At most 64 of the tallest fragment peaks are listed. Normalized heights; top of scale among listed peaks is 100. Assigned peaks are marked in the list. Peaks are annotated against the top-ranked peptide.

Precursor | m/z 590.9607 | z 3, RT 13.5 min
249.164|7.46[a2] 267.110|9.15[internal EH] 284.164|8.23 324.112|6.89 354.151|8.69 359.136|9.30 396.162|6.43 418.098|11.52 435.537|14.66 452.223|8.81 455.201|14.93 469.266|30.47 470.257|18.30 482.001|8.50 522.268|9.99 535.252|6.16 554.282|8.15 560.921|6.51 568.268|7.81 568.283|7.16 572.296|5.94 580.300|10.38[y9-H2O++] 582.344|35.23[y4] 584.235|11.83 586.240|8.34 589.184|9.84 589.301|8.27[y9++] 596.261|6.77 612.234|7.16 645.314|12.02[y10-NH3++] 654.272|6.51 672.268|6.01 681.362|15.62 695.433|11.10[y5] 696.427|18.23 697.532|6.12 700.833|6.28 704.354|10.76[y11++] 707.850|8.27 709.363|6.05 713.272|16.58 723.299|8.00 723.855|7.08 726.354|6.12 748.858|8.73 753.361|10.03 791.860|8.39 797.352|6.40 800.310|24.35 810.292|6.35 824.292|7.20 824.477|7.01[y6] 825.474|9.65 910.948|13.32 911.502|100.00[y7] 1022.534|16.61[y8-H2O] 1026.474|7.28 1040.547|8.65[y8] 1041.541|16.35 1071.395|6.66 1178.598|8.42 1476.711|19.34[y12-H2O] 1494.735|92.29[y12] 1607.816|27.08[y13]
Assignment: YLSTEHESELLFFR (secure)
Modified residues: none
Monoisotopic mass: 1769.8625 Da
Explained intensity: 44%
Bond coverage: 9 of 13
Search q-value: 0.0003
Precursor neutral mass: 1769.860 Da

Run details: enzyme=trypsin.